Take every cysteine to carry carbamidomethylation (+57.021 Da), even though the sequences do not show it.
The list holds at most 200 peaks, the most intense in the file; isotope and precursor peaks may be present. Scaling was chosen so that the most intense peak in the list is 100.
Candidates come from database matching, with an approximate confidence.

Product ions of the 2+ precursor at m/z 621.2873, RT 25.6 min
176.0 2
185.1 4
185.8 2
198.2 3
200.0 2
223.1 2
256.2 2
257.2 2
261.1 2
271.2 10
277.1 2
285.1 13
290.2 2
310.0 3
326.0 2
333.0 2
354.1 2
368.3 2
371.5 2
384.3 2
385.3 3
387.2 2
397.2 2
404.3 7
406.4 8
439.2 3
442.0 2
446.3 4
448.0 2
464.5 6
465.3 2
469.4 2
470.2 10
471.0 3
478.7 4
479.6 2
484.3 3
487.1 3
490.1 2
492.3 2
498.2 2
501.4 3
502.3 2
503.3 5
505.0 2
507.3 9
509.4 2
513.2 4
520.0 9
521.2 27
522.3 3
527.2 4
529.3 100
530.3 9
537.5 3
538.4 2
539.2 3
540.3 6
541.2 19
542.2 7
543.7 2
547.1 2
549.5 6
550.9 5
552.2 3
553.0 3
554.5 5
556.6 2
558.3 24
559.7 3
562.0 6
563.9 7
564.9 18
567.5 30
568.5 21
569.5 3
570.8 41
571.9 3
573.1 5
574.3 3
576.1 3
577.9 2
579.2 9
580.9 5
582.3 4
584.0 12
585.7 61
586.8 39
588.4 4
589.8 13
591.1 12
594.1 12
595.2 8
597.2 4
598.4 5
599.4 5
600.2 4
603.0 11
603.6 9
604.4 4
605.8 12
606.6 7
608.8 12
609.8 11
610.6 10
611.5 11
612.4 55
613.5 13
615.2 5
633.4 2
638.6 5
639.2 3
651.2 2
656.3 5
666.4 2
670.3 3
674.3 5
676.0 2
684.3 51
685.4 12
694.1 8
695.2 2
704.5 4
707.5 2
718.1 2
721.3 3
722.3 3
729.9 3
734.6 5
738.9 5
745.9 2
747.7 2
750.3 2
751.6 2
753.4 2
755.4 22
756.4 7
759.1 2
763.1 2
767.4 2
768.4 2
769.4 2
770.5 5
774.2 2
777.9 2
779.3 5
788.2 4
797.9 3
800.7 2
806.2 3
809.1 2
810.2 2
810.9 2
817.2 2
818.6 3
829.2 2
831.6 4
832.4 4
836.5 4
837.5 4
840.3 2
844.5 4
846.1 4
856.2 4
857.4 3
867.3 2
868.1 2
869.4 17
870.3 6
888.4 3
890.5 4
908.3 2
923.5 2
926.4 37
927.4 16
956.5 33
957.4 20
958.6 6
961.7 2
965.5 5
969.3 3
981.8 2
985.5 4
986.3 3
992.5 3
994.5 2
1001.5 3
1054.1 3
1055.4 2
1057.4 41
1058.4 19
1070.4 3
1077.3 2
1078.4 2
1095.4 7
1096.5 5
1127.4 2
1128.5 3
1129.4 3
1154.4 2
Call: IAMGNAYDCVK - 99%
Mods: only the fixed ones
Chemical formula: C52H84N14O17S2
Calculated mass: 1240.5580 Da
Intensity explained: 36%
Measured neutral mass: 1240.560 Da
Order not shown by the fragments: D8-V10
Peak annotations: 529.3 = y9^2 | 612.4 = parent-H2O^2 | 684.3 = y5 | 1057.4 = y9 | 926.4 = y8 | 521.2 = y4 | 558.3 = b6 | 755.4 = y6 | 1058.4 = y9 isotope | 541.2 = b6-NH3 | 564.9 = y10^2 | 869.4 = y7 | 927.4 = y8 isotope | 685.4 = y5 isotope | 470.2 = b5-NH3 | 542.2 = b6-NH3 isotope | 756.4 = y6 isotope | 1095.4 = b10 | 540.3 = b6-H2O | 870.3 = y7 isotope | 1096.5 = b10 isotope | 185.1 = b2 | 721.3 = b7 | 1128.5 = y10 | 522.3 = y4 isotope | 471.0 = b5-NH3 isotope

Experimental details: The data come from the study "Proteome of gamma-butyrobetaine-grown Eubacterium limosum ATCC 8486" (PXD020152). The sample was prepared from Eubacterium limosum. Cells lysed (RIPA, urea/thiourea), TCA precipitated, reduced, alkylated, trypsin digested; online 2D LC (high-pH C18 in 8 fractions, then low-pH C18) on Orbitrap Fusion, data-dependent MS/MS. Enzyme: trypsin. The measurements were made on Orbitrap Fusion. Fragment masses are of low resolution, good to about 0.5 m/z.